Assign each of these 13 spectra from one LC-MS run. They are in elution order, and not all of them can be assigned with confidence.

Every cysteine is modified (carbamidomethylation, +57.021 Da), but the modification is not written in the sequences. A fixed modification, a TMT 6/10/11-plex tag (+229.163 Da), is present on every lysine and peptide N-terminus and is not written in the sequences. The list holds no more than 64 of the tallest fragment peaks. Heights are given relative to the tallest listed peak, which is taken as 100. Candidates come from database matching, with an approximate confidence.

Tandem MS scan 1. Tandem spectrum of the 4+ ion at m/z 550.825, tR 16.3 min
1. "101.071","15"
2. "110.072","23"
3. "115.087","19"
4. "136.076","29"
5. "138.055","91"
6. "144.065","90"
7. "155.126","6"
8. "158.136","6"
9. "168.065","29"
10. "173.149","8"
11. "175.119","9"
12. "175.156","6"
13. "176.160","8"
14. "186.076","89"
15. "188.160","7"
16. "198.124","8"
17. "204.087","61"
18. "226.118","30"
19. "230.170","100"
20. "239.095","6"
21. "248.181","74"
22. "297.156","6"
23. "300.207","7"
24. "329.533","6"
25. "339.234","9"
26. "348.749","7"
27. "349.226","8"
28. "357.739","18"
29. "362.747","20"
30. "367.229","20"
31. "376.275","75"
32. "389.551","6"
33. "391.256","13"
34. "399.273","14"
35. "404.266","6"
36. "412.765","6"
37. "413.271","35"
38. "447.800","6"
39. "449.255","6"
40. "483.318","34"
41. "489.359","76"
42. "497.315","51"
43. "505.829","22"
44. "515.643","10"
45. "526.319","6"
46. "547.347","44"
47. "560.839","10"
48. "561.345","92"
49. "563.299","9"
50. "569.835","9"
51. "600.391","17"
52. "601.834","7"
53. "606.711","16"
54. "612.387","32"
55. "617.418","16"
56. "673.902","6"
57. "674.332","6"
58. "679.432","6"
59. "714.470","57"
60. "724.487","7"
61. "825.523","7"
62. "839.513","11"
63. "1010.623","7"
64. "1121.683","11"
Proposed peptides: {"HKT[Glycan:O-HexNAc1Hex1]PAQPQLK": "probable, 90%"}
Peak assignments:
101.071 imm(Q)
110.072 imm(H)
138.055 oxonium HexNAc fragment
144.065 oxonium HexNAc fragment
168.065 oxonium HexNAc-2H2O
186.076 oxonium HexNAc-H2O
198.124 int(QP-CO)
204.087 oxonium HexNAc
226.118 int(QP)
230.170 intact tag
297.156 int(PAQ)
339.234 a1
349.226 y4-NH3++
357.739 y4++
362.747 b2++
367.229 b1
376.275 y1
404.266 b3-H2O++
413.271 b3++
489.359 y2
497.315 b5++
561.345 b6++
600.391 y3-NH3
612.387 Y0+++
617.418 y3
673.902 b8++
714.470 y4
724.487 b2
1010.623 y7
1121.683 b6

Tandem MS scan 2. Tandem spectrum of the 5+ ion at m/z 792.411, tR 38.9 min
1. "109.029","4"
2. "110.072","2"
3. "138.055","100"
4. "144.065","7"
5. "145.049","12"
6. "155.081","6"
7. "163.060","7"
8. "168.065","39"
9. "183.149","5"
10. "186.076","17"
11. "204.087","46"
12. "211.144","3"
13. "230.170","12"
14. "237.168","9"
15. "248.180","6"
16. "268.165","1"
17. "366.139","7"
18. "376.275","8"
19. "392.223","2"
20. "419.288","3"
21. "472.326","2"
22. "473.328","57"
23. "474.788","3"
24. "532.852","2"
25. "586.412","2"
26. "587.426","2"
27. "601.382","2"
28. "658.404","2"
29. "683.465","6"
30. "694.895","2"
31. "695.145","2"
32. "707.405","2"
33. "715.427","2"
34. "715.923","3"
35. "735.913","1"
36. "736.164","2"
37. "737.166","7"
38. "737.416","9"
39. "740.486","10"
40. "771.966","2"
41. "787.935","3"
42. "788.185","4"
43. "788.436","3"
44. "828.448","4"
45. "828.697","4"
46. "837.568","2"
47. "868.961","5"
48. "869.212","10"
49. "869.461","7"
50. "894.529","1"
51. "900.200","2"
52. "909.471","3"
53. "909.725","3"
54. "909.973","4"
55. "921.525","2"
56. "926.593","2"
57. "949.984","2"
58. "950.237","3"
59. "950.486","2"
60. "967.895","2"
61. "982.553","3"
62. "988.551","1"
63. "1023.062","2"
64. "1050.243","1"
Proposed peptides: {"KLHINHNNLTESVGPLPK plus an N-glycan near 1257 Da; its composition is open, taking the precursor as the M+2 isotope peak": "probable, 90%"}
Peak assignments:
110.072 imm(H)
138.055 oxonium HexNAc fragment
144.065 oxonium HexNAc fragment
155.081 int(GP)
168.065 oxonium HexNAc-2H2O
183.149 int(PL-CO)
186.076 oxonium HexNAc-H2O
204.087 oxonium HexNAc
211.144 int(PL)
230.170 intact tag
237.168 y2++
268.165 int(GPL)
366.139 oxonium HexHexNAc
376.275 y1
419.288 b3++
473.328 y2
532.852 b5++
586.412 y3
587.426 b1
601.382 b6++
658.404 b7++
683.465 y4
715.427 b8++
715.923 b8++ iso1
740.486 y5
771.966 b9++
837.568 b3
900.200 Y0+++
921.525 b12-H2O++
926.593 y7
967.895 Y1+++

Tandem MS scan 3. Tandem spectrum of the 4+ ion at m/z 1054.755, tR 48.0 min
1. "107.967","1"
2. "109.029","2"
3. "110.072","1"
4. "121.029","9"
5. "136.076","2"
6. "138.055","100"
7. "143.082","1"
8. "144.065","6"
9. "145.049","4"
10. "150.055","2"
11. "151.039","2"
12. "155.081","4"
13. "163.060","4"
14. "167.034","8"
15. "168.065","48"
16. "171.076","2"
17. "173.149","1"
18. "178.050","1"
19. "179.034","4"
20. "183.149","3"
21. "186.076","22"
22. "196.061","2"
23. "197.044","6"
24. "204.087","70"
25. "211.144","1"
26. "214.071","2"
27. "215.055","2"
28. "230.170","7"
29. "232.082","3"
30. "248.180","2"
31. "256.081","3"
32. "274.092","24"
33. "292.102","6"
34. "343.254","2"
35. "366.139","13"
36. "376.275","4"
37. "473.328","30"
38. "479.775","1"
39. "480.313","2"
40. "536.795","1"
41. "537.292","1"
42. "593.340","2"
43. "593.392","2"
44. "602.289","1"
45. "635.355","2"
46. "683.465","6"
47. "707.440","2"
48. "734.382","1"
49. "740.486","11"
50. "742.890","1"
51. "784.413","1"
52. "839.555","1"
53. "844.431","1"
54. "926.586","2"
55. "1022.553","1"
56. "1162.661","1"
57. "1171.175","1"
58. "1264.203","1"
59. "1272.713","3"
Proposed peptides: {"LHINHNN[Glycan:HexNAc3Hex6NeuAc1]LTESVGPLPK with an M+2 precursor": "probable, 90%"}
Peak assignments:
110.072 imm(H)
138.055 oxonium HexNAc fragment
144.065 oxonium HexNAc fragment
155.081 int(GP)
168.065 oxonium HexNAc-2H2O
183.149 int(PL-CO)
186.076 oxonium HexNAc-H2O
204.087 oxonium HexNAc
211.144 int(PL)
230.170 intact tag
274.092 oxonium NeuAc-H2O
292.102 oxonium NeuAc
343.254 b1
366.139 oxonium HexHexNAc
376.275 y1
473.328 y2
479.775 b6++
480.313 b2
536.795 b7++
537.292 b7++ iso1
593.340 b8++
593.392 b3
683.465 y4
707.440 b4
740.486 y5
742.890 b11-H2O++
839.555 y6
926.586 y7
1171.175 Y0++
1272.713 Y1++

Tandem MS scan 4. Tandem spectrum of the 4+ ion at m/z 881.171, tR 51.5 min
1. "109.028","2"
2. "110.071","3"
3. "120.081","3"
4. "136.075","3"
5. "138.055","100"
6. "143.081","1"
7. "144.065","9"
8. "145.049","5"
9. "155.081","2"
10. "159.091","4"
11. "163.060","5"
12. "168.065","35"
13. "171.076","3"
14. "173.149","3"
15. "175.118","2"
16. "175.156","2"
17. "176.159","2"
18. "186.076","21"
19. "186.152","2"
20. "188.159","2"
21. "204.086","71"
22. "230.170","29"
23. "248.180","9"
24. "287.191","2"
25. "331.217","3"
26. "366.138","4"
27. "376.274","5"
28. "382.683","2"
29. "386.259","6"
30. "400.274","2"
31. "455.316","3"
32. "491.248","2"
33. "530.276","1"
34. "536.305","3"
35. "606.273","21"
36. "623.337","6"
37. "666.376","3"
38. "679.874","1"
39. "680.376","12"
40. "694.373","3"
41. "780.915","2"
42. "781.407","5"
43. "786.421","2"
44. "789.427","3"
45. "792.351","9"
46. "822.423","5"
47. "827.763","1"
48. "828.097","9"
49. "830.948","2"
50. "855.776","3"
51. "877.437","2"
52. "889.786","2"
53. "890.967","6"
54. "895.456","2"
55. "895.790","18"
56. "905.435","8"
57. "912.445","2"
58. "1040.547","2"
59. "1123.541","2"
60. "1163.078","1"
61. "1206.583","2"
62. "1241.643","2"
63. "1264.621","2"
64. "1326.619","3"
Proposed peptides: {"TCDWLPKPNMSASCK with an N-glycan of about 1038 Da, composition not settled, taking the precursor as the M+1 isotope peak": "probable, 90%"}
Peak assignments:
138.055 oxonium HexNAc fragment
144.065 oxonium HexNAc fragment
159.091 imm(W)
168.065 oxonium HexNAc-2H2O
186.076 oxonium HexNAc-H2O
204.086 oxonium HexNAc
230.170 intact tag
331.217 b1
366.138 oxonium HexHexNAc
376.274 y1
455.316 int(PK)
491.248 b2
536.305 y2
606.273 b3
623.337 y3
680.376 b7++
694.373 y4
780.915 y10-NH3++
781.407 y5
789.427 y10++
792.351 b4
828.097 Y0+++
877.437 a5
895.790 Y1+++
905.435 b5
912.445 y6
1123.541 y8
1241.643 Y0++

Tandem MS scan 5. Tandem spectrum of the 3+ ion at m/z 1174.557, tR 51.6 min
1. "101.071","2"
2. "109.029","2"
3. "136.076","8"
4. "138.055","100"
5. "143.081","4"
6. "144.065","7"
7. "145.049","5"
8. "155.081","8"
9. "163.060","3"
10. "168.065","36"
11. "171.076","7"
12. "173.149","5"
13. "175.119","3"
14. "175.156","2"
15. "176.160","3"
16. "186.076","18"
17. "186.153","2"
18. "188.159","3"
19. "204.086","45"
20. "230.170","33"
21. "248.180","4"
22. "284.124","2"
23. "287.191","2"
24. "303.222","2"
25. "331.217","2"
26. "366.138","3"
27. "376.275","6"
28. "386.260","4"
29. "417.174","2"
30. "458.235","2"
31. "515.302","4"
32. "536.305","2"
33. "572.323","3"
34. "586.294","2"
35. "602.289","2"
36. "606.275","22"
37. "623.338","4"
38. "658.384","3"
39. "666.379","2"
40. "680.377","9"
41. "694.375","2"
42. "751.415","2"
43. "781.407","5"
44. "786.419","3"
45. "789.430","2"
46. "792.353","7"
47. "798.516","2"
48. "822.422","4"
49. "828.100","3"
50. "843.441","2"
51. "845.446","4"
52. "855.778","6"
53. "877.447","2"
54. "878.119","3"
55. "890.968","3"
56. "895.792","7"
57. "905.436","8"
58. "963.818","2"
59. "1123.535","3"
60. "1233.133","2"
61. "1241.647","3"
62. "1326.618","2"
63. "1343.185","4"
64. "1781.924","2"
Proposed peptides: {"TCDWLPKPNMSASCK with an N-glycan of about 1038 Da, composition not settled, taking the precursor as the M+1 isotope peak": "probable, 90%"}
Peak assignments:
138.055 oxonium HexNAc fragment
144.065 oxonium HexNAc fragment
168.065 oxonium HexNAc-2H2O
186.076 oxonium HexNAc-H2O
204.086 oxonium HexNAc
230.170 intact tag
303.222 a1
331.217 b1
366.138 oxonium HexHexNAc
376.275 y1
536.305 y2
606.275 b3
623.338 y3
680.377 b7++
694.375 y4
781.407 y5
789.430 y10++
792.353 b4
828.100 Y0+++
877.447 a5
895.792 Y1+++
905.436 b5
1123.535 y8
1241.647 Y0++
1343.185 Y1++

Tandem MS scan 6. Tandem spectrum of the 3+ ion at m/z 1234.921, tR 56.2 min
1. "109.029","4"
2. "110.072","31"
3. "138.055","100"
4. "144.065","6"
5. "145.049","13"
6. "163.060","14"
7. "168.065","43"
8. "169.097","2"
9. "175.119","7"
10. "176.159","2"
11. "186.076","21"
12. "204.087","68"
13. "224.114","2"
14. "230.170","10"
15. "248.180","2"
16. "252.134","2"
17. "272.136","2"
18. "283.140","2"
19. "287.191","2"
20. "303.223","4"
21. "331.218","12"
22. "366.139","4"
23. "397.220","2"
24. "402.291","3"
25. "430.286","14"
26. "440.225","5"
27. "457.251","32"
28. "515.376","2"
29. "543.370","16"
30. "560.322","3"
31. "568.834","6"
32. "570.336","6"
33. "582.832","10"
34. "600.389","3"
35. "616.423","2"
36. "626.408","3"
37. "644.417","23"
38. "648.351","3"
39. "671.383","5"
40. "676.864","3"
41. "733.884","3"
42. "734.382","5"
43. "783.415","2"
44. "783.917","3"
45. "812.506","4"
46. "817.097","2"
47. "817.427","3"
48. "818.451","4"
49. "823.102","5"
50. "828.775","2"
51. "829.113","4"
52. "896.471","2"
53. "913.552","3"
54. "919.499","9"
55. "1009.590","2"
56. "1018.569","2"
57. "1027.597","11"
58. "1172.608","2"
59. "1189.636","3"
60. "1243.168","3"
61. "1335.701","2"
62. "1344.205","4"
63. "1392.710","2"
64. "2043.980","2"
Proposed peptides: {"TVLTPATNHMGN[Glycan:HexNAc2Hex5]VTFTIPANR with an M+2 precursor": "probable, 90%"}
Peak assignments:
110.072 imm(H)
138.055 oxonium HexNAc fragment
144.065 oxonium HexNAc fragment
168.065 oxonium HexNAc-2H2O
169.097 int(PA)
175.119 y1
186.076 oxonium HexNAc-H2O
204.087 oxonium HexNAc
230.170 intact tag
272.136 y2-NH3
283.140 int(PAN)
303.223 a1
331.218 b1
366.139 oxonium HexHexNAc
402.291 a2
430.286 b2
440.225 y4-NH3
457.251 y4
515.376 a3
543.370 b3
570.336 y5
582.832 b9++
616.423 a4
626.408 b4-H2O
644.417 b4
648.351 b10++
671.383 y6
676.864 b11++
733.884 b12++
734.382 b12++ iso1
783.415 b13++
783.917 b13++ iso1
812.506 b6
818.451 y7
828.775 Y0+++
829.113 Y0+++ iso1
896.471 Y1+++
913.552 b7
919.499 y8
1009.590 b8-H2O
1018.569 y9
1027.597 b8
1172.608 y11-NH3
1189.636 y11
1335.701 b11-NH3
1344.205 Y1++

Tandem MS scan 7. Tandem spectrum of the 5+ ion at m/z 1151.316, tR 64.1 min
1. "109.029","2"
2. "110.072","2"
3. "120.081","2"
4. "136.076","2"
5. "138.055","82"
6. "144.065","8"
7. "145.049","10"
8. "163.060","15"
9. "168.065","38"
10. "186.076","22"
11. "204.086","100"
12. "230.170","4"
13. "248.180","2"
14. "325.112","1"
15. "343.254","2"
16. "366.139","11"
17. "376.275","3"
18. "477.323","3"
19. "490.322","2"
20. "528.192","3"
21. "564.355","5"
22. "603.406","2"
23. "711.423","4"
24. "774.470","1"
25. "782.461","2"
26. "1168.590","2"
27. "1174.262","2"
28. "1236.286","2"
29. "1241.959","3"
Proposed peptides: {"LFLGNYTGNVGNDALQYHNNTAFSTK with an N-glycan of about 2434 Da, composition not settled, taking the precursor as the M+1 isotope peak": "probable, 90%"}
Peak assignments:
110.072 imm(H)
120.081 imm(F)
136.076 imm(Y)
138.055 oxonium HexNAc fragment
144.065 oxonium HexNAc fragment
168.065 oxonium HexNAc-2H2O
186.076 oxonium HexNAc-H2O
204.086 oxonium HexNAc
230.170 intact tag
343.254 b1
366.139 oxonium HexHexNAc
376.275 y1
477.323 y2
490.322 b2
528.192 oxonium Hex2HexNAc
564.355 y3
603.406 b3
711.423 y4
774.470 b5
782.461 y5
1174.262 Y1+++
1241.959 Y2+++

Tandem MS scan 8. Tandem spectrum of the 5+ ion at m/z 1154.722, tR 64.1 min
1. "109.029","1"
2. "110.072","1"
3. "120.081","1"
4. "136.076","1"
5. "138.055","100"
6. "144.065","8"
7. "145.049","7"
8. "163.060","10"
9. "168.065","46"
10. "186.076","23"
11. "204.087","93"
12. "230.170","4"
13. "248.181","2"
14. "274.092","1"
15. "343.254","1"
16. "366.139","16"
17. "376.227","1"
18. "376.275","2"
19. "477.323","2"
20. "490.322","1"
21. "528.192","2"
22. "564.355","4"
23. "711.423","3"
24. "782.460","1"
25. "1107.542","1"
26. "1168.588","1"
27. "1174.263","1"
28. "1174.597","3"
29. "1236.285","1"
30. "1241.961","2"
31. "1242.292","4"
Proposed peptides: {"LFLGNYTGNVGNDALQYHNNTAFSTK with an N-glycan of about 2450 Da, composition not settled, taking the precursor as the M+2 isotope peak": "probable, 90%"}
Peak assignments:
110.072 imm(H)
120.081 imm(F)
136.076 imm(Y)
138.055 oxonium HexNAc fragment
144.065 oxonium HexNAc fragment
168.065 oxonium HexNAc-2H2O
186.076 oxonium HexNAc-H2O
204.087 oxonium HexNAc
230.170 intact tag
274.092 oxonium NeuAc-H2O
343.254 b1
366.139 oxonium HexHexNAc
376.275 y1
477.323 y2
490.322 b2
528.192 oxonium Hex2HexNAc
564.355 y3
711.423 y4
782.460 y5
1174.263 Y1+++
1174.597 Y1+++ iso1
1241.961 Y2+++
1242.292 Y2+++ iso1

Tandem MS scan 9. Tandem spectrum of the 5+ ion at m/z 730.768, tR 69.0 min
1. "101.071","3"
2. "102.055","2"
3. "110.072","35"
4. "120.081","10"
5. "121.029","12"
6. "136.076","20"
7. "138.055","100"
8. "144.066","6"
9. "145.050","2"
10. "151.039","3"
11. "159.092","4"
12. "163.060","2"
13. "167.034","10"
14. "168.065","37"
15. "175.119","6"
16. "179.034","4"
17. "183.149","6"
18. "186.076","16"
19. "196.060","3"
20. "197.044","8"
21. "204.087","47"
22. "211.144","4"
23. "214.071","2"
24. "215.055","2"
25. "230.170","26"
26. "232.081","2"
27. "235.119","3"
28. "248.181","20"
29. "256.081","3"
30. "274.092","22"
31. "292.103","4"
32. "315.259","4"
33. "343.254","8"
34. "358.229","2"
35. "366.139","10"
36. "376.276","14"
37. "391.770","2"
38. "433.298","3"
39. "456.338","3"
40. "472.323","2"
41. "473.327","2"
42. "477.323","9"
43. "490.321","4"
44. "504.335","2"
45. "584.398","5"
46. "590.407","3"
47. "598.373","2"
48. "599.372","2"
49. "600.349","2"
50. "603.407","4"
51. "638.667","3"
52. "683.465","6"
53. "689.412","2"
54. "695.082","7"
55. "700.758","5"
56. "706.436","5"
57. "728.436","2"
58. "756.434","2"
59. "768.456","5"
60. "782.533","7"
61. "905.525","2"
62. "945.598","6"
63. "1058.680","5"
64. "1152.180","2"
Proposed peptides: {"LLQVVYLHSNN[Glycan:HexNAc3Hex4NeuAc1]ITK with an M+1 precursor": "probable, 90%"}
Peak assignments:
101.071 imm(Q)
110.072 imm(H)
136.076 imm(Y)
138.055 oxonium HexNAc fragment
144.066 oxonium HexNAc fragment
168.065 oxonium HexNAc-2H2O
186.076 oxonium HexNAc-H2O
204.087 oxonium HexNAc
230.170 intact tag
274.092 oxonium NeuAc-H2O
292.103 oxonium NeuAc
315.259 a1
343.254 b1
366.139 oxonium HexHexNAc
376.276 y1
456.338 b2
477.323 y2
584.398 b3
590.407 y3
598.373 b8++
683.465 b4
700.758 Y0+++
768.456 Y1+++
782.533 b5
905.525 y6
945.598 b6
1058.680 b7
1152.180 Y1++

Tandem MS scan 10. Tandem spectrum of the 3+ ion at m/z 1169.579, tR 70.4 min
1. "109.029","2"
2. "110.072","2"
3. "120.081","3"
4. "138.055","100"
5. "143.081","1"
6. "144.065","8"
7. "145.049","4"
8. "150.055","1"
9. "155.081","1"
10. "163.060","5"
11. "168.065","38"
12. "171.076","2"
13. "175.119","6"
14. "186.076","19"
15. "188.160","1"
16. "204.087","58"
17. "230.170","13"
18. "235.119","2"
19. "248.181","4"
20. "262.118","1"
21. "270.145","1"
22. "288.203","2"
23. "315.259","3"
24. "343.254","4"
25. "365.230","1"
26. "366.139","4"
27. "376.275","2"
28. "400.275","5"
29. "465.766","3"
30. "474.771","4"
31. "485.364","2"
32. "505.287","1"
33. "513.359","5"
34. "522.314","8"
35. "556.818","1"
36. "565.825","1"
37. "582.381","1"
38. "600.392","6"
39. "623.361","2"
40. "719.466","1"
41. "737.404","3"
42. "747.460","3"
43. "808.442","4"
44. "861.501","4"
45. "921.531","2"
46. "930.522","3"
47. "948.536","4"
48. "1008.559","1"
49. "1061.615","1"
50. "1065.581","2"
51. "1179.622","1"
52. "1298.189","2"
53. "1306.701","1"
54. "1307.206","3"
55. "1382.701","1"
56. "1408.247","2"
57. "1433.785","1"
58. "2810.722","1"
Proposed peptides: {"LGLSFNSISAVDN[Glycan:HexNAc2Hex3]GSLANTPHLR with an M+2 precursor": "probable, 90%"}
Peak assignments:
110.072 imm(H)
120.081 imm(F)
138.055 oxonium HexNAc fragment
144.065 oxonium HexNAc fragment
168.065 oxonium HexNAc-2H2O
175.119 y1
186.076 oxonium HexNAc-H2O
204.087 oxonium HexNAc
230.170 intact tag
235.119 int(PH)
262.118 int(FN)
288.203 y2
315.259 a1
343.254 b1
366.139 oxonium HexHexNAc
400.275 b2
485.364 a3
505.287 y4-NH3
513.359 b3
522.314 y4
582.381 b4-H2O
600.392 b4
623.361 y5
719.466 a5
737.404 y6
747.460 b5
808.442 y7
861.501 b6
921.531 y8
930.522 b7-H2O
948.536 b7
1008.559 y9
1061.615 b8
1065.581 y10
1179.622 y11
1306.701 Y0++
1307.206 Y0++ iso1
1408.247 Y1++
1433.785 b12

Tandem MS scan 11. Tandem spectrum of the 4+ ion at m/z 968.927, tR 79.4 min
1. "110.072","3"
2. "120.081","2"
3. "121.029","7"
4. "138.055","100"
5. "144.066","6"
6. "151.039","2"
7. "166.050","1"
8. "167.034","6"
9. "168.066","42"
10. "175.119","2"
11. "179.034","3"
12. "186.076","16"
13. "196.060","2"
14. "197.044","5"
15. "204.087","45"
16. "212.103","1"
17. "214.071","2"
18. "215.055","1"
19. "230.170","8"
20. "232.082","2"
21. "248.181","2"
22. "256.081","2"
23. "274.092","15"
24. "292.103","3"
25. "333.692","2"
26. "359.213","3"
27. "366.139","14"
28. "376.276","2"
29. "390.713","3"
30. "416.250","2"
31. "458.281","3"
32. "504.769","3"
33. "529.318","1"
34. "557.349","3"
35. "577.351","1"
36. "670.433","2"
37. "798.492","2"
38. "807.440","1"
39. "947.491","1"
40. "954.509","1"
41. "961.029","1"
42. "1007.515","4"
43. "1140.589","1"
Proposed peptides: unassigned

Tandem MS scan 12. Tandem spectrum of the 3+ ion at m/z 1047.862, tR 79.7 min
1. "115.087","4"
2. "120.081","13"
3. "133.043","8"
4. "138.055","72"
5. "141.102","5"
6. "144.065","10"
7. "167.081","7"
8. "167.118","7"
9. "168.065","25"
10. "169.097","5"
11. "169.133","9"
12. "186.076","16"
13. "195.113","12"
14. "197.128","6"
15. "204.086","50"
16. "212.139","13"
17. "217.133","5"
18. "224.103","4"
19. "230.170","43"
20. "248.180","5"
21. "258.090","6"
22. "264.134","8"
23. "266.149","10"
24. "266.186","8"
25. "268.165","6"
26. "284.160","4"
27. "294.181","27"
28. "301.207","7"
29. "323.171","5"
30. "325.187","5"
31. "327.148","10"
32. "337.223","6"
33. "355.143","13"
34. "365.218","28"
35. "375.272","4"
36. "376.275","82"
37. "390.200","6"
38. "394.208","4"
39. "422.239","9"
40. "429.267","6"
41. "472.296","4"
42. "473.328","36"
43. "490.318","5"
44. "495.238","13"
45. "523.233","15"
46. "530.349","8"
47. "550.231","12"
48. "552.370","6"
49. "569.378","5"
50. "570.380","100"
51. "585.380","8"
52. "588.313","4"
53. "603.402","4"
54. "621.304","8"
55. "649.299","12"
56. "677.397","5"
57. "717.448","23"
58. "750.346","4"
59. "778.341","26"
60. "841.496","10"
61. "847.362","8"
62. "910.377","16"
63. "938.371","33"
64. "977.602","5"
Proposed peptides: none found

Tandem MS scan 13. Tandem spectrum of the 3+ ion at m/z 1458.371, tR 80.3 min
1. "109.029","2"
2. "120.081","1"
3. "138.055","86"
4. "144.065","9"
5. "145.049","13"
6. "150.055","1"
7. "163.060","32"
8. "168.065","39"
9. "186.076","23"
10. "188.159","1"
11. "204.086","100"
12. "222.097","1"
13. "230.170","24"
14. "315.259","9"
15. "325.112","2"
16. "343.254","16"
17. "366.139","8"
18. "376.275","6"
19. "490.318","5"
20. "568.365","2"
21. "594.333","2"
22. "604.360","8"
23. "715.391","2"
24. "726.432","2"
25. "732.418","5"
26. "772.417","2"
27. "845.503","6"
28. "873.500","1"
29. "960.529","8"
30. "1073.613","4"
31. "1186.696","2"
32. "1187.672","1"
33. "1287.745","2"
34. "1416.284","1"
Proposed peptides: not identified

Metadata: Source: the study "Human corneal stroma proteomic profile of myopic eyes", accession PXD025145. The sample analysed here came from Homo sapiens. Sample details: run type: fraction series; material: corneal stroma tissue (surgical lenticule); clinical group: myopia; tmt channels: low myopia (3 pools) and high myopia (3 pools); fraction: fraction 14. The proteins were cleaved with trypsin. The peptide ions were fragmented by HCD; the mass spectrometer was Q Exactive.